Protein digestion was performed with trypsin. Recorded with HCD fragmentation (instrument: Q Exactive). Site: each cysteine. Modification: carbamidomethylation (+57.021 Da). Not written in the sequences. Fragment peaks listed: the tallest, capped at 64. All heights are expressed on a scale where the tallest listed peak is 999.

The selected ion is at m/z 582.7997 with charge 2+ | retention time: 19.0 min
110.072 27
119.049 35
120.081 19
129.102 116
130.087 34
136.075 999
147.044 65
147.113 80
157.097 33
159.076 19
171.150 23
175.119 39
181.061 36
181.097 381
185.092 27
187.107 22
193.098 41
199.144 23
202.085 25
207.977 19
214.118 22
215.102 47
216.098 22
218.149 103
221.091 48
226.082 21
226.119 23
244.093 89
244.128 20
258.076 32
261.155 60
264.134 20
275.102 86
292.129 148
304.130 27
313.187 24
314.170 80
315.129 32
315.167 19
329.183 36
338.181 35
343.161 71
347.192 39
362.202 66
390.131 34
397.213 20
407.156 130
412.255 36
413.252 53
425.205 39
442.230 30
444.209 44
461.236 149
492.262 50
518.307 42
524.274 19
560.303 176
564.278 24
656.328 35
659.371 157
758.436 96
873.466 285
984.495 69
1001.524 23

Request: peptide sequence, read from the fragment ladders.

A neutral mass of 1163.585 Da follows from the precursor at m/z 582.7997 with charge 2+.

y ions, from the C-terminus, starting at water plus a proton (19.018):
y1 147.113: +128.095 = K
y2 218.149: +71.036 = A
y3 347.192: +129.043 = E
y4 461.236: +114.044 = N
y5 560.303: +99.067 = V
y6 659.371: +99.068 = V
y7 758.436: +99.065 = V
y8 873.466: +115.030 = D
y9 1001.524: +128.058 = Q
Last y ion to MH+: 163.07 = Y

b ions in order from the N-terminus, measured from a proton (1.007):
b2 292.129: +291.122 = a gap consistent with Q + Y
b3 407.156: +115.027 = D

Answer: the peptide is YQDVVVNEAK, with calculated mass 1163.582 Da.

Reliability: almost certain
Marked peaks: 129.102 is y1-H2O; 130.087 is y1-NH3; 136.075 is immonium Y; 147.113 is y1; 171.150 is int VV-CO; 187.107 is int DV-CO; 199.144 is int VV; 214.118 is int VN; 215.102 is int DV; 216.098 is int QD-CO; 218.149 is y2; 244.093 is int QD; 264.134 is a2; 275.102 is b2-NH3; 292.129 is b2; 313.187 is int VVN; 314.170 is int DVV; 315.129 is int NEA; 329.183 is y3-H2O; 343.161 is int QDV; 347.192 is y3; 390.131 is b3-NH3; 407.156 is b3; 412.255 is int VVVN; 442.230 is int QDVV; 444.209 is y4-NH3; 461.236 is y4; 492.262 is y9-H2O++; 560.303 is y5; 659.371 is y6; 758.436 is y7; 873.466 is y8; 984.495 is y9-NH3; 1001.524 is y9